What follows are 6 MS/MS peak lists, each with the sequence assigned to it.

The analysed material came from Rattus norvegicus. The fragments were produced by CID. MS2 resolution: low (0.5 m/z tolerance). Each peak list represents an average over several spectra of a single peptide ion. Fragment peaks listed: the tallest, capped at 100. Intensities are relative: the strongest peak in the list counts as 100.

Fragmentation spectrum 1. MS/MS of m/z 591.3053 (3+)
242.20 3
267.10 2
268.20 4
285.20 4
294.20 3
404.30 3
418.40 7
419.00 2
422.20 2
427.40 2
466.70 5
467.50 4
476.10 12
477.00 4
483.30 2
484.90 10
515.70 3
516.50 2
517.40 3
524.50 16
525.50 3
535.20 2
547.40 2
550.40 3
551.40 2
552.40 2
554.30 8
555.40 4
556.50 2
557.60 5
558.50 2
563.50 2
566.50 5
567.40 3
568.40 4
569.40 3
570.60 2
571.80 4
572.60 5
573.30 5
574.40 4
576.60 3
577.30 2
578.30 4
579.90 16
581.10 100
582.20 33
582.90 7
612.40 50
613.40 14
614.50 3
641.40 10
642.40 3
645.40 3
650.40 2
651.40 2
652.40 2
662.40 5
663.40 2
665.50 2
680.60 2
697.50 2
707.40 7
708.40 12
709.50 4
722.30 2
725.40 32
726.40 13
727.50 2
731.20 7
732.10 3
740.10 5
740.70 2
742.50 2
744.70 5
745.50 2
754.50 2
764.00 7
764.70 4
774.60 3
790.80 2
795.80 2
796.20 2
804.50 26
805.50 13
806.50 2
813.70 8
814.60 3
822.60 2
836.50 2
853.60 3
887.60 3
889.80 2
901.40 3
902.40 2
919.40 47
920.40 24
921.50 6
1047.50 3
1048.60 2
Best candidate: QRPTEIKDYSPYFK
Estimated probability: 0.99
Mods: none
Cleavages seen: 10 of 13
Identified fragments:
| m/z | ion |
|---|---|
| 268.20 | b2-NH3 |
| 285.20 | b2 |
| 294.20 | y2 |
| 476.10 | b8-H2O²⁺ or b8-NH3²⁺ |
| 483.30 | b4 |
| 484.90 | b8²⁺ |
| 524.50 | y8²⁺ |
| 554.30 | y4 |
| 555.40 | y4 13C |
| 581.10 | y9²⁺ |
| 612.40 | b5 |
| 613.40 | b5 13C |
| 641.40 | y5 |
| 642.40 | y5 13C |
| 645.40 | y10²⁺ |
| 707.40 | b6-H2O |
| 708.40 | b6-NH3 |
| 709.50 | b6-NH3 13C |
| 725.40 | b6 |
| 726.40 | b6 13C |
| 804.50 | y6 |
| 805.50 | y6 13C |
| 822.60 | y13²⁺ |
| 853.60 | b7 |
| 919.40 | y7 |
| 920.40 | y7 13C |
| 1047.50 | y8 |
| 1048.60 | y8 13C |

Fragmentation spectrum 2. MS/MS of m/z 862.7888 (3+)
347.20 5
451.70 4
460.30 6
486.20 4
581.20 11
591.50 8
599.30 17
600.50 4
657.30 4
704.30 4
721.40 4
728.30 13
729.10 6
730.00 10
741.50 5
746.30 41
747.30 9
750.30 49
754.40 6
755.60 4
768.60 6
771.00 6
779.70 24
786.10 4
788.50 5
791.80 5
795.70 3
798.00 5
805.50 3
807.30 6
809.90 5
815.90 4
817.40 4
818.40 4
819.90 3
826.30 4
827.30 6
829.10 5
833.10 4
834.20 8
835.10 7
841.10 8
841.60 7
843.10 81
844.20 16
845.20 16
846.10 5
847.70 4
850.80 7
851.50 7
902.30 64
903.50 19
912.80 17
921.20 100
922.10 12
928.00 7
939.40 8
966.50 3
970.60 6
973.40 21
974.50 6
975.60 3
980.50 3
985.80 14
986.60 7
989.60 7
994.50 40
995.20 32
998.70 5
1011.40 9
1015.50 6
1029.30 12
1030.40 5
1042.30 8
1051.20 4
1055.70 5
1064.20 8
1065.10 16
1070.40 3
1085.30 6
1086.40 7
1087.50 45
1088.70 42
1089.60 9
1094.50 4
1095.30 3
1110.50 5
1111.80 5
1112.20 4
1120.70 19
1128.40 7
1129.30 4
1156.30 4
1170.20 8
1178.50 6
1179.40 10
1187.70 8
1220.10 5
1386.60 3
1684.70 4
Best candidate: VIDASIM(+15.99)PSVVSGNLNAPTIMIAEK
Estimated probability: 0.99
Mods: oxidation on M7
Cleavages seen: 15 of 24
Identified fragments:
| m/z | ion |
|---|---|
| 347.20 | y3 |
| 460.30 | y4 |
| 486.20 | b5 |
| 581.20 | b6-H2O |
| 599.30 | b6 |
| 704.30 | y6 |
| 728.30 | b7-H2O |
| 730.00 | y14²⁺ |
| 746.30 | b7 |
| 747.30 | b7 13C |
| 750.30 | b15²⁺ |
| 779.70 | y15²⁺ |
| 805.50 | y7 |
| 807.30 | b16²⁺ |
| 843.10 | b17²⁺ |
| 902.30 | y8 |
| 921.20 | y18²⁺ |
| 973.40 | y9 |
| 974.50 | y9 13C |
| 985.80 | y19-H2O²⁺ or y19-NH3²⁺ |
| 994.50 | y19²⁺ |
| 1011.40 | b10-H2O |
| 1029.30 | b10 |
| 1030.40 | b10 13C |
| 1064.20 | b21²⁺ |
| 1070.40 | y10-NH3 |
| 1087.50 | y10 |
| 1094.50 | y21²⁺ |
| 1110.50 | b11-H2O |
| 1120.70 | b22²⁺ |
| 1128.40 | b11 |
| 1129.30 | b11 13C |
| 1187.70 | y23²⁺ |
| 1386.60 | b14 |
| 1684.70 | b17 |

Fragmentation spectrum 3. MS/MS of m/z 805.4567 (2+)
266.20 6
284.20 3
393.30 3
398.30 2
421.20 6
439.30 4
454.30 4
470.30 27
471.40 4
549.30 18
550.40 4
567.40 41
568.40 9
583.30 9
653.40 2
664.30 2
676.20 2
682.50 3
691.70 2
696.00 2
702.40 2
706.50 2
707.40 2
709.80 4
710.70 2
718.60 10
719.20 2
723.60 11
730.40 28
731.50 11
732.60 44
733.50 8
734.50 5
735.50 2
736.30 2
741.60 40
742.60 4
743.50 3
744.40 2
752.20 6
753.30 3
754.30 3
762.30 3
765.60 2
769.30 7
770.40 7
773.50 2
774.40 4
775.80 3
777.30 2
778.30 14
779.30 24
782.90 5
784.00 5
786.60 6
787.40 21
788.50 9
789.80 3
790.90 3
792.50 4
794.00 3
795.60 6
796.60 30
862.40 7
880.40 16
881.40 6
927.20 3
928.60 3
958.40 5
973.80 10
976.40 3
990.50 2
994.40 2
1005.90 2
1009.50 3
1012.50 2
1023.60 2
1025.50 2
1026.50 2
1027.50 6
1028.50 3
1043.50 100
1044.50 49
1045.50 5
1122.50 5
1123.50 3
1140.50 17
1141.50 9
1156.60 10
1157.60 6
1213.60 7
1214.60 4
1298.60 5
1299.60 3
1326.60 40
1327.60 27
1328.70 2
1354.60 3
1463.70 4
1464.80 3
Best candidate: VRVDLFPTDIGLHK
Estimated probability: 0.99
Mods: none
Cleavages seen: 10 of 13
Identified fragments:
| m/z | ion |
|---|---|
| 266.20 | y2-H2O |
| 284.20 | y2 |
| 454.30 | y4 |
| 470.30 | b4 |
| 471.40 | b4 13C |
| 549.30 | y5-H2O |
| 550.40 | y5-H2O 13C |
| 567.40 | y5 |
| 568.40 | y5 13C |
| 583.30 | b5 |
| 664.30 | y6-H2O |
| 702.40 | a6 |
| 730.40 | b6 |
| 731.50 | b6 13C |
| 732.60 | b13²⁺ |
| 796.60 | p-H2O²⁺ |
| 862.40 | y8-H2O |
| 880.40 | y8 |
| 881.40 | y8 13C |
| 928.60 | b8 |
| 1009.50 | y9-H2O |
| 1025.50 | b9-H2O |
| 1026.50 | b9-NH3 |
| 1027.50 | y9 |
| 1028.50 | y9 13C |
| 1043.50 | b9 |
| 1044.50 | b9 13C |
| 1122.50 | y10-H2O |
| 1140.50 | y10 |
| 1141.50 | y10 13C |
| 1156.60 | b10 |
| 1157.60 | b10 13C |
| 1213.60 | b11 |
| 1214.60 | b11 13C |
| 1326.60 | b12 |
| 1327.60 | b12 13C |
| 1354.60 | y12 |
| 1463.70 | b13 |
| 1464.80 | b13 13C |

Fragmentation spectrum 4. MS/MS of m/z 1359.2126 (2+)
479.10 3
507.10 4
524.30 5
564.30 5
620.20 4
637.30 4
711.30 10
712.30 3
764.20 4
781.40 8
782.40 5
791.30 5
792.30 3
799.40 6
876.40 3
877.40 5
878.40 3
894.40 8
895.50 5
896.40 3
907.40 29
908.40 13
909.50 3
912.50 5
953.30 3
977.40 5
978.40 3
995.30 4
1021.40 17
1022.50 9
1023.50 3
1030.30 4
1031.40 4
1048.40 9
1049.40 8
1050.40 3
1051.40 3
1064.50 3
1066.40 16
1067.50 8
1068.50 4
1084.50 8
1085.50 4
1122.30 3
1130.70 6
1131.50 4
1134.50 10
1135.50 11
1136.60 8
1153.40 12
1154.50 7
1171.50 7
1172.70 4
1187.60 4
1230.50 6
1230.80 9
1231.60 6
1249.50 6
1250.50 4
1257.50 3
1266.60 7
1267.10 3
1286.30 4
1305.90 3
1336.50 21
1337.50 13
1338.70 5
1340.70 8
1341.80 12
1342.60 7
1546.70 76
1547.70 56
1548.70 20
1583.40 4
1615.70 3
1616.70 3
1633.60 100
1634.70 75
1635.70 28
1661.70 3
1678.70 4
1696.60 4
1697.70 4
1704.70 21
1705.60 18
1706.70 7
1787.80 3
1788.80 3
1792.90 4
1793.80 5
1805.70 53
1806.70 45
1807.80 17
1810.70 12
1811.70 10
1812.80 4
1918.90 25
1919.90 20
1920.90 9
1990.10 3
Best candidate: SVASIGGNIITASPISDLNPVFMASGAK
Estimated probability: 0.99
Mods: none
Cleavages seen: 13 of 27
Identified fragments:
| m/z | ion |
|---|---|
| 564.30 | y6 |
| 711.30 | y7 |
| 712.30 | y7 13C |
| 781.40 | b9-H2O |
| 799.40 | b9 |
| 894.40 | b10-H2O |
| 907.40 | y9 |
| 908.40 | y9 13C |
| 912.50 | b10 |
| 1021.40 | y10 |
| 1022.50 | y10 13C |
| 1066.40 | b12-H2O |
| 1084.50 | b12 |
| 1085.50 | b12 13C |
| 1134.50 | y11 |
| 1153.40 | b13-H2O |
| 1171.50 | b13 |
| 1172.70 | b13 13C |
| 1230.80 | y25²⁺ |
| 1249.50 | y12 |
| 1336.50 | y13 |
| 1337.50 | y13 13C |
| 1546.70 | y15 |
| 1547.70 | y15 13C |
| 1615.70 | y16-H2O |
| 1633.60 | y16 |
| 1634.70 | y16 13C |
| 1678.70 | b18-H2O |
| 1704.70 | y17 |
| 1705.60 | y17 13C |
| 1787.80 | y18-H2O |
| 1792.90 | b19-H2O |
| 1805.70 | y18 |
| 1806.70 | y18 13C |
| 1810.70 | b19 |
| 1811.70 | b19 13C |
| 1918.90 | y19 |
| 1919.90 | y19 13C |

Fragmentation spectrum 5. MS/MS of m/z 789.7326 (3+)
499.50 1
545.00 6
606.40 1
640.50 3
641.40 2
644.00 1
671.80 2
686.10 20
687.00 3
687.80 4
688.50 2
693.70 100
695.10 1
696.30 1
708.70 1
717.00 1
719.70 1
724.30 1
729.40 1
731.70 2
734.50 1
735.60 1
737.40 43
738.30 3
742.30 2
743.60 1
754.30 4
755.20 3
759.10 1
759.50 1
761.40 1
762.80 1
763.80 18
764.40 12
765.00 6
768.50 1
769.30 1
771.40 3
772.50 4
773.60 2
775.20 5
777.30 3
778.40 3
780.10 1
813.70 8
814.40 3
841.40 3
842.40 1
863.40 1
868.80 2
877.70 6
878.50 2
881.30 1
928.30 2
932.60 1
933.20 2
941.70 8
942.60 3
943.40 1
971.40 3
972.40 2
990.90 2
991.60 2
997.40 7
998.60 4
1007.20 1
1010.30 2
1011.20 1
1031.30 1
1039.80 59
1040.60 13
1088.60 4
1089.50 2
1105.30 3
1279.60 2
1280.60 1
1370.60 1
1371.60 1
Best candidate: SAMPVQQVRPGQPQEQSAVSSR
Estimated probability: 0.99
Mods: none
Cleavages seen: 9 of 21
Identified fragments:
| m/z | ion |
|---|---|
| 545.00 | y10²⁺ |
| 640.50 | b12²⁺ |
| 686.10 | y13²⁺ |
| 693.70 | y19³⁺ |
| 737.40 | y20³⁺ |
| 763.80 | y14²⁺ |
| 813.70 | y15²⁺ |
| 841.40 | b8 |
| 842.40 | b8 13C |
| 877.70 | y16²⁺ |
| 941.70 | y17²⁺ |
| 997.40 | b9 |
| 998.60 | b9 13C |
| 1010.30 | b19²⁺ |
| 1039.80 | y19²⁺ |
| 1088.60 | y10 |
| 1089.50 | y10 13C |
| 1105.30 | y20²⁺ |

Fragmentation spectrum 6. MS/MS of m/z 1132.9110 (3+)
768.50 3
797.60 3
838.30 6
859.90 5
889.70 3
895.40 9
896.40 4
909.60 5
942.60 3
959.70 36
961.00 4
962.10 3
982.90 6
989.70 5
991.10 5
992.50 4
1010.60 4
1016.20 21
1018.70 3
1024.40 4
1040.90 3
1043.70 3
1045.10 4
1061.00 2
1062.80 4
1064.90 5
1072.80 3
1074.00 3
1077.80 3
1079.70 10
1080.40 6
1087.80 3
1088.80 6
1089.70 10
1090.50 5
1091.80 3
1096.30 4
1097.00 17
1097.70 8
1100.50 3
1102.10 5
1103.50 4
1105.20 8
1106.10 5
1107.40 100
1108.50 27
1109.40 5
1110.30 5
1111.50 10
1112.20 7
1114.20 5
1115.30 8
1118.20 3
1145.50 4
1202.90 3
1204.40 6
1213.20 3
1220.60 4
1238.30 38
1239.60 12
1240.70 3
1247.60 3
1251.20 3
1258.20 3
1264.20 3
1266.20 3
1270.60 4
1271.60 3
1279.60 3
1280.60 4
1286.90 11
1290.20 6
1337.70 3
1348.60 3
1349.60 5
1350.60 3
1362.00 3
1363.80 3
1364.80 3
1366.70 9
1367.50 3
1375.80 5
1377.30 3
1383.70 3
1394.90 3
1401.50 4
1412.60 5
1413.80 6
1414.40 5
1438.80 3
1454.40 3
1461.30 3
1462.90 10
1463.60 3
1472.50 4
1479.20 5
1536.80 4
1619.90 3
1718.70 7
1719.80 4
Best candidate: VLIFPVVQQFTEAFVQALQMPDGPTSDSGFK
Estimated probability: 0.99
Mods: none
Cleavages seen: 9 of 30
Identified fragments:
| m/z | ion |
|---|---|
| 768.50 | b7 |
| 838.30 | y8 |
| 895.40 | y9 |
| 959.70 | b17²⁺ |
| 1016.20 | b18²⁺ |
| 1107.40 | y11 |
| 1108.50 | y11 13C |
| 1238.30 | y12 |
| 1366.70 | y13 |
| 1367.50 | y13 13C |
| 1462.90 | y27²⁺ |
| 1619.90 | b14 |